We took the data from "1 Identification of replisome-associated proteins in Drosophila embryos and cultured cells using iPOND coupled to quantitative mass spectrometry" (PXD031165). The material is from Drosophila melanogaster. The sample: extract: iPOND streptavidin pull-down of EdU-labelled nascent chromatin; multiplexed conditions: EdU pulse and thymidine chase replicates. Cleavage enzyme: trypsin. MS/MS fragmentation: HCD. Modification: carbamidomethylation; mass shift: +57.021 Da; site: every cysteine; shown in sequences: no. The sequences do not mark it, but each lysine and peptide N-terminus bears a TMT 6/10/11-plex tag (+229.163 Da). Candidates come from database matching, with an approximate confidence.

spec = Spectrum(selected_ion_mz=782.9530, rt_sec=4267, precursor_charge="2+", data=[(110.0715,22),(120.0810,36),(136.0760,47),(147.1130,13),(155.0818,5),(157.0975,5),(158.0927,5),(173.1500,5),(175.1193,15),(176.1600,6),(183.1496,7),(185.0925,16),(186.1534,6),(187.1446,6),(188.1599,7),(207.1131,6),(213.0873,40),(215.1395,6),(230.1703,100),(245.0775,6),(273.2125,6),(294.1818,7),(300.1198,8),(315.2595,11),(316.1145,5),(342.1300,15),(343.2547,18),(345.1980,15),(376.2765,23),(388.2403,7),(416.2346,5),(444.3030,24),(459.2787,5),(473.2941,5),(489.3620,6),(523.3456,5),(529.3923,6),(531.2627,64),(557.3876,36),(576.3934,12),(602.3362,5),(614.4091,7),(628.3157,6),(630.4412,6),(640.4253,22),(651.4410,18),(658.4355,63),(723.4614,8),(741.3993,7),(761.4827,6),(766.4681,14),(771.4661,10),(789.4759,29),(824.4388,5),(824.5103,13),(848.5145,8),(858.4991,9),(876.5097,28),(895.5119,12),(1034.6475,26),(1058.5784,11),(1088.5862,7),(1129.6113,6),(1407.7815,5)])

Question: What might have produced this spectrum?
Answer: DADPITFSLK
Assignment confidence: secure
Other candidates: none close

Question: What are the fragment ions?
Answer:
120.0810	imm(F)
230.1703	whole tag
345.1980	b1
376.2765	y1
388.2403	a2
416.2346	b2
489.3620	y2
531.2627	b3
576.3934	y3
628.3157	b4
723.4614	y4
741.3993	b5
824.4388	b6-H2O
824.5103	y5
1034.6475	y7

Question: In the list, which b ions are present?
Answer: b1, b2, b3, b4 and b5.